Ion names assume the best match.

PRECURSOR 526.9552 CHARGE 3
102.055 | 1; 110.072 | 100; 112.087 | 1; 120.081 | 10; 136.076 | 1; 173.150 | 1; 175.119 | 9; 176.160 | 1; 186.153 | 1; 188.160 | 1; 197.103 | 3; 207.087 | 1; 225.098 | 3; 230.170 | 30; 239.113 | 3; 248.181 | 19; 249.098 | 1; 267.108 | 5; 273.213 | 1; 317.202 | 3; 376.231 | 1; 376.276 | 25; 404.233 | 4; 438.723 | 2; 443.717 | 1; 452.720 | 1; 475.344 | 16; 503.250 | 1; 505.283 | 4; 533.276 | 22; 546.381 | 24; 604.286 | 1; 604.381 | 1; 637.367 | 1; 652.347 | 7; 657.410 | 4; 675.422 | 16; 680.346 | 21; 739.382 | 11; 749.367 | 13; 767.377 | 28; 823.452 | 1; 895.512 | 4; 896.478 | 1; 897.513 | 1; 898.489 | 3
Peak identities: 376.276 = y1; 475.344 = y2; 546.381 = y3; 675.422 = y4; 317.202 = b1; 404.233 = b2; 533.276 = b3; 680.346 = b4; 767.377 = b5; 452.720 = b6++; 657.410 = y4-H2O; 749.367 = b5-H2O; 443.717 = b6-H2O++; 505.283 = a3; 652.347 = a4; 739.382 = a5; 197.103 = internal-SH-CO; 207.087 = internal-SH-H2O; 225.098 = internal-SH; 239.113 = internal-HE-CO; 249.098 = internal-HE-H2O; 267.108 = internal-HE; 102.055 = imm(E); 110.072 = imm(H); 120.081 = imm(F); 230.170 = tag ion
Top hit: (+229.16)-SSEFSHEAVK(+229.16)
Conf.: 99%
PTMs: a TMT 6/10/11-plex tag on the N-terminus and a TMT 6/10/11-plex tag on K10 | Elemental formula: C64[13C]8H113N15[15N]2O22 | Calculated mass: 1577.8455 Da | Mass error: -1.1 ppm | Share of listed intensity explained: 86% | Cleavages seen: 9 of 9 | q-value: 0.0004 | Measured neutral mass: 1577.844 Da

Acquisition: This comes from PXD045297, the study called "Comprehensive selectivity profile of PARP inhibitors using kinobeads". The sample derives from Homo sapiens. The peptides come from proteins digested with trypsin.